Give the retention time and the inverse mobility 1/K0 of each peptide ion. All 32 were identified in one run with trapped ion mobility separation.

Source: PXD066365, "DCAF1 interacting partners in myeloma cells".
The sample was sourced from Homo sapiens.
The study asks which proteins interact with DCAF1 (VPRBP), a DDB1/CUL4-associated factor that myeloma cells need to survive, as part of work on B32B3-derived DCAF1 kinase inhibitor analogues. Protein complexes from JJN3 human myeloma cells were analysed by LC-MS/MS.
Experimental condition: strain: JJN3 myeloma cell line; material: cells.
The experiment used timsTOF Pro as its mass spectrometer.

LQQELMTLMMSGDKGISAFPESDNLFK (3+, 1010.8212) RT 108.6 min; 1/K0 = 1.065
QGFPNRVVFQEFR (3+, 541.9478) RT 76.5 min; 1/K0 = 0.817
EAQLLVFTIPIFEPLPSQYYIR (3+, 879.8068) RT 118.6 min; 1/K0 = 0.990
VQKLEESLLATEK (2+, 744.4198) RT 56.8 min; 1/K0 = 1.026
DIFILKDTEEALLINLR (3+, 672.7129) RT 112.1 min; 1/K0 = 0.933
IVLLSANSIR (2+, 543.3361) RT 71.3 min; 1/K0 = 0.872
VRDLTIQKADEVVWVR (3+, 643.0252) RT 72.2 min; 1/K0 = 0.857
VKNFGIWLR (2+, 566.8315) RT 69.8 min; 1/K0 = 0.890
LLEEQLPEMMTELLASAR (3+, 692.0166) RT 114.6 min; 1/K0 = 0.944
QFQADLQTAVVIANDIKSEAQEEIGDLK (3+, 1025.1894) RT 115.0 min; 1/K0 = 1.016
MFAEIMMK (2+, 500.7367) RT 75.3 min; 1/K0 = 0.821
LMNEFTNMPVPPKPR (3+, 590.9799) RT 74.2 min; 1/K0 = 0.848
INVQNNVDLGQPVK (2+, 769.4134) RT 61.5 min; 1/K0 = 1.001
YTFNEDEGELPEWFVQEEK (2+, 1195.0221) RT 100.8 min; 1/K0 = 1.235
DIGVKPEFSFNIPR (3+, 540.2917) RT 90.6 min; 1/K0 = 0.798
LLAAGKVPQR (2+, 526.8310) RT 37.2 min; 1/K0 = 0.903
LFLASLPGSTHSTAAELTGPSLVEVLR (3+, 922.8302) RT 104.8 min; 1/K0 = 1.057
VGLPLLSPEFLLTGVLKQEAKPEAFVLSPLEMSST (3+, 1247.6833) RT 118.7 min; 1/K0 = 1.253
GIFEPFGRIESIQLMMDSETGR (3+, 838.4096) RT 106.8 min; 1/K0 = 0.948
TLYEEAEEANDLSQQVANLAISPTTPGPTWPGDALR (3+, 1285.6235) RT 111.6 min; 1/K0 = 1.130
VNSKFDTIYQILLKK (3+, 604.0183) RT 89.3 min; 1/K0 = 0.850
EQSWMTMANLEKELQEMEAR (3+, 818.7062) RT 106.5 min; 1/K0 = 1.014
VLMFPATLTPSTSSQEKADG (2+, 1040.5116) RT 89.8 min; 1/K0 = 1.189
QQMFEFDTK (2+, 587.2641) RT 66.3 min; 1/K0 = 0.889
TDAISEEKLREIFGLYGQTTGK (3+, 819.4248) RT 95.0 min; 1/K0 = 0.949
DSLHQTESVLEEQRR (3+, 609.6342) RT 51.7 min; 1/K0 = 0.861
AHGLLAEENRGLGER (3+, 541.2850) RT 42.3 min; 1/K0 = 0.826
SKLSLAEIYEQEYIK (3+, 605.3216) RT 86.2 min; 1/K0 = 0.858
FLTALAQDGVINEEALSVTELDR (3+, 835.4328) RT 106.2 min; 1/K0 = 1.053
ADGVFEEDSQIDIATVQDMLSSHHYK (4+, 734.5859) RT 100.4 min; 1/K0 = 0.906
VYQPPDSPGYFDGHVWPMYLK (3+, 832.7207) RT 97.1 min; 1/K0 = 0.910
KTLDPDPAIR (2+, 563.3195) RT 40.4 min; 1/K0 = 0.867